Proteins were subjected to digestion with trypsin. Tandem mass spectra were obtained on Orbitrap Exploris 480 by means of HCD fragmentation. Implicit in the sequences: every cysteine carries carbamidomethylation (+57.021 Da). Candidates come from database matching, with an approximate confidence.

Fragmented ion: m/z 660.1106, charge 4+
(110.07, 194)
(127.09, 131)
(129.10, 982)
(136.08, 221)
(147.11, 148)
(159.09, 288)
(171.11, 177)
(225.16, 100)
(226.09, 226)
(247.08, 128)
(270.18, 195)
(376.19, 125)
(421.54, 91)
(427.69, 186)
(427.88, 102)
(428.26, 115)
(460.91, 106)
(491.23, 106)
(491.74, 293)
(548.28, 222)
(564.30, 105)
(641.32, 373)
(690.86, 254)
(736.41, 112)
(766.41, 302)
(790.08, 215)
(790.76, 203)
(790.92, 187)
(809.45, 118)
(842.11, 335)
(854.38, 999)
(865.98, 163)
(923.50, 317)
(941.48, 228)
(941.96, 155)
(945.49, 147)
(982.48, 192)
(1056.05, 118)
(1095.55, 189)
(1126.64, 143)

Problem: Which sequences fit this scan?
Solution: LGVASVTKDSVSLVWLKPEHDGGSR (prob. 0.99)

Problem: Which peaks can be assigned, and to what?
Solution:
376.19: y4+
491.23: y5+
854.38: y8+
427.69: y8++
982.48: y9+
491.74: y9++
1095.55: y10+
548.28: y10++
641.32: y11++
427.88: y11+++
690.86: y12++
460.91: y12+++
790.92: y14++
941.48: y17++
1056.05: y19++
766.41: y21+++
790.08: y22+++
842.11: y24+++
171.11: b2+
270.18: b3+
564.30: b12-NH3++
110.07: immonium H
159.09: immonium W

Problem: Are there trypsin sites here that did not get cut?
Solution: No cut occurred after K8, so the count is 1.

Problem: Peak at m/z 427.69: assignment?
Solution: At m/z 427.69: y8++, corresponding to the last 8 residues (PEHDGGSR), charge 2+.